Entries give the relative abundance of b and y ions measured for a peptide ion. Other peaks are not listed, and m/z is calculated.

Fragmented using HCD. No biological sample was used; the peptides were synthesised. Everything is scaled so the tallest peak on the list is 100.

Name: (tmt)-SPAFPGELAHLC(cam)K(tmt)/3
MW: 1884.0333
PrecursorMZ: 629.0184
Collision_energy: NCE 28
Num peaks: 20
317.202 22 b1+
376.276 34 y1+
429.247 25 y5++
485.292 9 b3+
485.789 18 y6++
536.306 100 y2+
618.832 100 b10++
627.347 30 y9++
632.361 60 b4+
649.390 93 y3+
675.374 47 b11++
700.882 3 y10++
755.390 8 b12++
784.926 27 y12++
786.435 47 b6+
857.486 18 y5+
915.477 33 b7+
1028.561 14 b8+
1099.613 51 y7+
1253.687 4 y9+

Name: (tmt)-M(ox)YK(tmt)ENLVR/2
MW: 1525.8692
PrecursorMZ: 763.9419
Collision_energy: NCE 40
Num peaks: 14
175.119 100 y1+
274.187 10 y2+
377.206 4 b1+
387.271 9 y3+
494.311 5 y6++
501.314 48 y4+
570.810 3 b5++
575.843 13 y7++
627.352 6 b6++
630.357 9 y5+
676.886 1 b7++
987.615 9 y6+
1140.612 1 b5+
1150.678 27 y7+

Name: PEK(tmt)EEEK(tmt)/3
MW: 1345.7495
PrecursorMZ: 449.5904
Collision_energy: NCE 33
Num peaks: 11
227.103 27 b2+
292.684 46 b3++
357.205 36 b4++
376.276 55 y1+
421.727 21 b5++
486.248 8 b6++
505.318 57 y2+
560.834 100 y5++
625.356 69 y6++
634.361 33 y3+
763.404 18 y4+

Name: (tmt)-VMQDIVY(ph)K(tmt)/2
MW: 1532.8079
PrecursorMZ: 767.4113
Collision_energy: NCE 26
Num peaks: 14
329.239 82 b1+
376.276 29 y1+
460.279 39 b2+
588.338 28 b3+
603.296 4 y7++
619.305 30 y2+
703.365 100 b4+
816.449 24 b5+
831.458 75 y4+
915.517 19 b6+
946.485 17 y5+
1074.543 2 y6+
1158.547 6 b7+
1205.584 26 y7+

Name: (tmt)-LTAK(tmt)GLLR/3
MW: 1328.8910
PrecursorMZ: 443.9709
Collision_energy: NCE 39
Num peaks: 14
175.119 30 y1+
288.203 1 y2+
343.254 5 b1+
408.287 1 y5++
436.802 5 b4++
443.805 3 y6++
444.302 100 b2+
458.309 2 y4+
465.313 27 b5++
494.329 10 y7++
515.339 2 b3+
521.855 24 b6++
578.397 10 b7++
886.604 1 y6+

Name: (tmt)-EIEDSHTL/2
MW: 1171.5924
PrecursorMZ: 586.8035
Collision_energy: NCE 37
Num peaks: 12
132.102 4 y1+
233.150 16 y2+
359.213 20 b1+
370.208 5 y3+
457.241 25 y4+
470.732 20 b6++
472.297 14 b2+
521.256 34 b7++
601.339 16 b3+
716.366 100 b4+
803.398 86 b5+
940.457 2 b6+

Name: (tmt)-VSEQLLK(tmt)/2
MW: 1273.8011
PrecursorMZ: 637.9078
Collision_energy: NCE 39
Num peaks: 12
329.239 75 b1+
376.276 100 y1+
416.271 27 b2+
489.360 64 y2+
545.313 51 b3+
602.444 43 y3+
673.372 85 b4+
730.502 35 y4+
786.456 71 b5+
859.545 17 y5+
899.540 38 b6+
946.577 81 y6+